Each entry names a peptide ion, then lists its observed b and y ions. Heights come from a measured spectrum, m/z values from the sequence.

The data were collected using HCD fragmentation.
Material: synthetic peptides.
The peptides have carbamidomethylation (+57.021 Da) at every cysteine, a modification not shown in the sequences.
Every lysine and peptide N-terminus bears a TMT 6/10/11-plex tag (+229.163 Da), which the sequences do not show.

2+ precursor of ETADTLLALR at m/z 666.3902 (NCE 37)
picco 175.119: 74 = y1 / picco 288.203: 8 = y2
picco 359.213: 32 = b1 / picco 460.260: 14 = b2
picco 472.324: 7 = y4 / picco 531.298: 11 = b3
picco 585.408: 7 = y5 / picco 646.325: 85 = b4
picco 686.456: 100 = y6 / picco 747.372: 70 = b5
picco 801.483: 10 = y7 / picco 860.456: 83 = b6
picco 872.520: 15 = y8 / picco 973.568: 75 = y9
picco 1044.578: 34 = b8 / picco 1157.661: 13 = b9

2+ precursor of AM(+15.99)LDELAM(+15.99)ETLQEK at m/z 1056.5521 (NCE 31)
picco 301.207: 35 = b1 / picco 376.276: 76 = y1
picco 448.243: 21 = b2 / picco 505.318: 45 = y2
picco 561.327: 20 = b3 / picco 633.377: 52 = y3
picco 676.354: 66 = b4 / picco 746.461: 34 = y4
picco 805.396: 35 = b5 / picco 847.509: 46 = y5
picco 918.480: 45 = b6 / picco 976.551: 32 = y6
picco 989.518: 100 = b7 / picco 1123.587: 21 = y7
picco 1136.553: 8 = b8 / picco 1194.624: 31 = y8
picco 1265.595: 11 = b9 / picco 1307.708: 17 = y9
picco 1366.643: 4 = b10 / picco 1436.750: 35 = y10
picco 1479.727: 11 = b11 / picco 1551.777: 13 = y11
picco 1607.786: 4 = b12 / picco 1664.861: 8 = y12
picco 1736.828: 10 = b13

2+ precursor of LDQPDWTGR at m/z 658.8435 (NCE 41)
picco 175.119: 37 = y1 / picco 232.140: 12 = y2
picco 260.137: 4 = y4^2 / picco 333.188: 10 = y3
picco 343.254: 22 = b1 / picco 458.281: 90 = b2
picco 519.267: 100 = y4 / picco 586.340: 41 = b3
picco 634.294: 7 = y5 / picco 683.393: 2 = b4
picco 731.347: 16 = y6 / picco 798.419: 52 = b5
picco 859.406: 32 = y7 / picco 974.433: 8 = y8
picco 984.499: 3 = b6

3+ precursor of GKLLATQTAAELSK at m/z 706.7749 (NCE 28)
picco 376.276: 4 = y1 / picco 435.812: 3 = b4^2
picco 463.308: 9 = y2 / picco 471.331: 4 = b5^2
picco 521.855: 4 = b6^2 / picco 576.392: 6 = y3
picco 585.884: 9 = b7^2 / picco 636.408: 12 = b8^2
picco 671.927: 14 = b9^2 / picco 705.434: 8 = y4
picco 707.445: 100 = b10^2 / picco 771.966: 12 = b11^2
picco 776.472: 7 = y5 / picco 828.508: 4 = b12^2
picco 847.509: 4 = y6 / picco 872.024: 2 = b13^2
picco 948.556: 4 = y7